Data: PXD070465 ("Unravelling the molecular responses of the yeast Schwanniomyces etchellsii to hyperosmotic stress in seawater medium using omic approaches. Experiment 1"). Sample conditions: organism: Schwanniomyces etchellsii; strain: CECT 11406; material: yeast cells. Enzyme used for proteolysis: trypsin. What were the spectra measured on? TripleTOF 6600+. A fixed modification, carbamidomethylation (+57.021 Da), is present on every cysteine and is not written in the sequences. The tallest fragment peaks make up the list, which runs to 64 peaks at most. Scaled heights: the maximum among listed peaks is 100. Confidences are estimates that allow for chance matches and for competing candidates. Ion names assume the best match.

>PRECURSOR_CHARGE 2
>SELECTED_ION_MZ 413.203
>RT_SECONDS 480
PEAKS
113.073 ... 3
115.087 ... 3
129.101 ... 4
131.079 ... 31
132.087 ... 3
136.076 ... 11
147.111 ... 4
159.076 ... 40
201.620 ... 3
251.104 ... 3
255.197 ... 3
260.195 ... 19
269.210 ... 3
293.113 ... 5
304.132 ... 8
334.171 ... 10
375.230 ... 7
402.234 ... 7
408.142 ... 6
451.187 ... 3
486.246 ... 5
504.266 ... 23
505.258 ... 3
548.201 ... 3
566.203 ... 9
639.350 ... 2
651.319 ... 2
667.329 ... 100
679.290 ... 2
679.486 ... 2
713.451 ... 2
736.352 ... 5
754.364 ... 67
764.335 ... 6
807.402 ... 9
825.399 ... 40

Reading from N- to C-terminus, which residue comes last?
Residue: lysine (K).

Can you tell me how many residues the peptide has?
7 amino acid residues.

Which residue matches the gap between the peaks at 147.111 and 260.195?
The match is leucine or isoleucine (L/I): gap 113.084, residue mass 113.084.

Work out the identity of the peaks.
y1+ +K at 147.111, y2+ +I at 260.195, y3+ +D at 375.230, y4+ +E at 504.266, y5+ +Y at 667.329, y5++ at 334.171, y6+ +S at 754.364, b2+ +AS at 159.076, b4+ +YE at 451.187, b5+ +D at 566.203, b6+ +I at 679.290, y1-H2O+ at 129.101, y6-H2O+ at 736.352, b3-H2O+ at 304.132, b5-H2O+ at 548.201, a2+ at 131.079, precursor+ at 825.399, internal-SY at 251.104, internal-YE at 293.113, internal-YED at 408.142, immonium Y at 136.076

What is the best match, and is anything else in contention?
ASYEDIK [99%]

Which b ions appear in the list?
b2, b4, b5 and b6.

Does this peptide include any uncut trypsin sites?
None present.

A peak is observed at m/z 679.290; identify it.
Ion b6+ is the peak at m/z 679.290: the first 6 residues (ASYEDI), charge 1+.